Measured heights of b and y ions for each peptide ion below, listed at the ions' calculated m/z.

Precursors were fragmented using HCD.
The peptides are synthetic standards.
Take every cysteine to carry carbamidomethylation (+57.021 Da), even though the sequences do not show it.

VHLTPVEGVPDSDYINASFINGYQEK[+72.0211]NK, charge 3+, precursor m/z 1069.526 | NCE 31
147.113	16	y1
237.135	22	b2
261.156	36	y2
350.219	11	b3
388.719	1	b7++
417.229	3	b8++
451.266	21	b4
461.272	16	y3
515.290	2	b10++
526.754	4	y8++
590.314	34	y4
616.320	6	b12++
647.388	11	b6
673.833	6	b13++
700.346	5	y11++
718.373	25	y5
755.365	14	b14++
776.430	11	b7
811.907	11	b15++
833.452	6	b8
849.428	2	y14++
868.928	3	b16++
881.436	8	y6
904.447	48	b17++
930.960	11	y15++
932.520	93	b9
938.458	43	y7
947.963	5	b18++
1021.497	1	b19++
1029.573	1	b10
1052.501	100	y8
1138.029	7	y19++
1144.600	4	b11
1163.571	1	b22++
1165.585	42	y9
1312.653	17	y10
1346.659	20	b13
1373.653	5	b25++
1399.685	33	y11
1470.722	8	y12
1509.722	21	b14
1584.765	8	y13
1622.806	9	b15
1697.849	3	y14
1736.849	1	b16
1807.886	2	b17

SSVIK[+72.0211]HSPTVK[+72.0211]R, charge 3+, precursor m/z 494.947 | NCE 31
175.071	26	b2
175.119	14	y1
274.140	4	b3
336.706	5	y5++
375.235	10	y2
406.219	78	b7++
448.751	15	y7++
474.303	7	y3
505.269	2	b9++
548.809	23	y8++
575.351	5	y4
605.351	18	y9++
654.885	15	y10++
672.404	26	y5
698.401	9	y11++
759.436	24	y6
811.431	100	b7
896.495	12	y7
1096.611	1	y8

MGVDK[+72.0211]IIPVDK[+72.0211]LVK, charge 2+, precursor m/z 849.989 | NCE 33
147.113	5	y1
189.069	12	b2
246.181	3	y2
288.138	7	b3
359.265	3	y3
403.165	11	b4
559.381	11	y4
603.281	15	b5
674.408	8	y5
706.424	1	y11++
716.365	11	b6
773.477	2	y6
829.449	4	b7
870.529	100	y7
983.614	59	y8
1096.698	28	y9
1296.814	7	y10
1340.713	1	b11
1411.841	7	y11
1567.931	1	y13